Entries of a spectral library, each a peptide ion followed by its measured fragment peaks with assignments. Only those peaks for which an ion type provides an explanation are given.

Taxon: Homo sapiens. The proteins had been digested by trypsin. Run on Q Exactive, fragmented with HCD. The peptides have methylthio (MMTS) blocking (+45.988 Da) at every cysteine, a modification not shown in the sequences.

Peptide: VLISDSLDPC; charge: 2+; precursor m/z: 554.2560
86.097   39 = imm(L/I); 88.040   3 = imm(D); 173.129   3 = internal IS-CO; 175.071   1 = internal SD-CO; 183.113   1 = internal IS-H2O;
185.093   7 = internal DP-CO; 185.165   26 = a2; 201.123   7 = internal IS; 203.065   5 = internal SD; 213.087   3 = internal DP;
213.160   32 = b2; 265.068   100 = y2; 272.088   5 = internal SDS-H2O; 290.098   5 = internal SDS; 298.140   4 = internal ISD-H2O;
316.150   11 = internal ISD; 326.244   3 = b3; 380.094   5 = y3; 395.264   3 = b4-H2O; 403.184   7 = internal ISDS;
413.277   1 = b4; 429.233   1 = internal LISD; 431.177   2 = internal DSLD; 528.301   1 = b5; 597.325   1 = b6-H2O
Estimated confidence: 99%